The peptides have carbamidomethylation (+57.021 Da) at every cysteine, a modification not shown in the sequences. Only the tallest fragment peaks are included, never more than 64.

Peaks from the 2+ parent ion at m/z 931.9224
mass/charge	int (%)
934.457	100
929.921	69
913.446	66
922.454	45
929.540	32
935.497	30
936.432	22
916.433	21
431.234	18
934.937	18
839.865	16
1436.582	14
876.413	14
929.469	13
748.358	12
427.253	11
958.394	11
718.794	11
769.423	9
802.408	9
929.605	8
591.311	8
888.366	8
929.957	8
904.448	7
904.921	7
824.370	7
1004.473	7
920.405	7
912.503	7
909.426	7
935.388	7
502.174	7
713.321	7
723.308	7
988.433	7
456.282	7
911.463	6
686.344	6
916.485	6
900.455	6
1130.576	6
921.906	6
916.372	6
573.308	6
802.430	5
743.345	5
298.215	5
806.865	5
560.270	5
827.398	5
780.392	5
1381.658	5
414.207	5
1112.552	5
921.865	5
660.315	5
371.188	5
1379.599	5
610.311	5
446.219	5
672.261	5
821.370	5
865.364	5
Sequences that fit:
1) ALLEGGSDDEGASTEAQGR [0.90]
PTMs: none; Elemental formula: C73H119N23O34; Precursor mass error: +0.7 ppm; Bond coverage: 8 of 18; Observed mass: 1861.830 Da; Stretches of unproven order: A1-L2, G5-D8, D9-E10, G11-A12, S13-T14, A16-R19
What each peak is:
431.234	y4
839.865	y17²⁺
1436.582	y15
876.413	y9
748.358	y7
427.253	b4
718.794	y15²⁺
988.433	y10-NH3
743.345	b8
298.215	b3
560.270	y5
414.207	y4-NH3
610.311	b7-H2O

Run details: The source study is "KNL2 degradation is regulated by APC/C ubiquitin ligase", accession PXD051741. Sample origin: Arabidopsis thaliana. Sample conditions: extract: IgG bead affinity purification, in-gel tryptic digest. The sample was digested using trypsin. Measurements were performed with maXis as the instrument.